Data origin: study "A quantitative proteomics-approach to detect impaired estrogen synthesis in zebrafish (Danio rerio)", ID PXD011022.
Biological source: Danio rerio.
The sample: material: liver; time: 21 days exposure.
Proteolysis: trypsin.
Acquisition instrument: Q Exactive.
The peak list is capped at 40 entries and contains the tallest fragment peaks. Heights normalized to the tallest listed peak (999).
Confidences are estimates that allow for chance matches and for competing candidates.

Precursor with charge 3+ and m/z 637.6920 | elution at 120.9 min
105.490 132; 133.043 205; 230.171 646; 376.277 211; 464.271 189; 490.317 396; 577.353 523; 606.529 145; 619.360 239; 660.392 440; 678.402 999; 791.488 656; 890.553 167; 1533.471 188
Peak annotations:
m/z 376.28: y1
m/z 490.32: y2
m/z 619.36: y3
m/z 464.27: b2
m/z 577.35: b3
m/z 678.40: b4
m/z 791.49: b5
m/z 890.55: b6
m/z 660.39: b4-H2O
m/z 133.04: C(cam) immonium
m/z 230.17: tag ion
Best candidate: (tmt)-SFLTLVEC(cam)LENK(tmt)
Match confidence: 99%
Chemical formula: C80[13C]8H145N17[15N]2O25S
Monoisotopic mass: 1910.0589 Da
Precursor error: -2.5 ppm
Explained intensity: 91%
Bond coverage: 8 of 11
From protein: Annexin (anxa2b, A8E5G1)
Protein's organism: Danio rerio
Residues whose order the peaks leave open: S1-F2, E7-L9